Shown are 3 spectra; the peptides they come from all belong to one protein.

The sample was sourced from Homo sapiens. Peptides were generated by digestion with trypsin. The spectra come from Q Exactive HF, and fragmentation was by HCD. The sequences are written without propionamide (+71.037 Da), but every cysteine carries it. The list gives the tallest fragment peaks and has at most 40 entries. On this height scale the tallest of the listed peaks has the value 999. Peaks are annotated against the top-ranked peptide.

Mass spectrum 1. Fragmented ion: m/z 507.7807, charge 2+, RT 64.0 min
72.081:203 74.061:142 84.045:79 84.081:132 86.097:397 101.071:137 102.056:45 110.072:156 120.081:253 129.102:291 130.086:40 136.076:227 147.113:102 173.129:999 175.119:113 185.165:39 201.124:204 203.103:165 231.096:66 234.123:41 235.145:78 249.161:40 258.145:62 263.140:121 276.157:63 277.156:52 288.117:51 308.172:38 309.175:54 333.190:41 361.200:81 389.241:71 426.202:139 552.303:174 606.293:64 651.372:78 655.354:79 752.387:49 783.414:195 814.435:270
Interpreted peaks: 173.129 (a2); 86.097 (Imm-L/I); 129.102 (y1-18); 814.435 (y6); 136.076 (Imm-Y); 201.124 (b2); 72.081 (Imm-V); 552.303 (y4); 74.061 (a1); 426.202 (int YVY); 84.081 (Imm-K-17); 263.140 (int VY); 147.113 (y1); 84.045 (Imm-E-18); 651.372 (y5); 235.145 (int VY-28); 389.241 (y3); 276.157 (y2); 258.145 (y2-18); 277.156 (int YL); 102.056 (Imm-E); 130.086 (y1-17); 249.161 (int YL-28)
Hits:
#1 TVYVYLEK - confident, 99%

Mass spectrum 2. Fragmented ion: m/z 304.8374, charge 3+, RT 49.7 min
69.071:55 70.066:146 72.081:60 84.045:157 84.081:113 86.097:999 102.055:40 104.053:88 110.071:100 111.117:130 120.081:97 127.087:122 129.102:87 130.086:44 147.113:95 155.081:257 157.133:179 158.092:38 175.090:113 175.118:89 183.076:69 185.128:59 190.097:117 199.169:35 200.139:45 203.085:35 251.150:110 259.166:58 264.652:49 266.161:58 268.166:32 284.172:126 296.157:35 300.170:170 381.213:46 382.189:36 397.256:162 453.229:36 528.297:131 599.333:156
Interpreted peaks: 86.097 (Imm-L/I); 157.133 (int AI-28); 300.170 (y5^2); 397.256 (y3); 84.045 (Imm-E-18); 599.333 (y5); 528.297 (y4); 284.172 (y2); 175.090 (int AM-28); 84.081 (Imm-K-17); 251.150 (int LH); 110.071 (Imm-H); 147.113 (y1); 104.053 (Imm-M); 129.102 (y1-18); 183.076 (b2-18); 185.128 (int AI); 266.161 (y2-18); 264.652 (y4^2); 130.086 (y1-17); 102.055 (a1); 382.189 (int MLH); 453.229 (int AMLH); 296.157 (b3-18); 203.085 (int AM)
Hits:
#1 EAIAMLHK - confident, 99%

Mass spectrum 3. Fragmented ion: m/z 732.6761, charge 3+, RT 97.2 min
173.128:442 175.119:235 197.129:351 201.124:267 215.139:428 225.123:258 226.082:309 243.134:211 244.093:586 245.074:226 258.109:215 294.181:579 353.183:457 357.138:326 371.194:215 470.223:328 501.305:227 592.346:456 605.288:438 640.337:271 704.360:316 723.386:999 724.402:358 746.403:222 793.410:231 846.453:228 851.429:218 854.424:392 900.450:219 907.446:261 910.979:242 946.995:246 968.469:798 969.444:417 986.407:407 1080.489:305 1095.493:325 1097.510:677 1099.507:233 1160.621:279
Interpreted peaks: 723.386 (y6); 968.469 (y8); 1097.510 (y9); 244.093 (int EN); 294.181 (y2); 353.183 (b3-18); 592.346 (y5); 215.139 (a2); 986.407 (b8); 854.424 (y7); 226.082 (int EN-18); 1080.489 (y9-17); 225.123 (b2-18); 258.109 (int QE); 371.194 (b3); 243.134 (b2)
Hits:
#1 ELQENQDEIENMMNAIFK - confident, 99%

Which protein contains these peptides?
Cohesin subunit SA-2 (STAG2, Q8N3U4).

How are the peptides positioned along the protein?
ELQENQDEIENMMNAIFK (273-290), EAIAMLHK (968-975), TVYVYLEK (1017-1024).

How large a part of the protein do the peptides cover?
Covered: 34 of 1231 residues = 3%.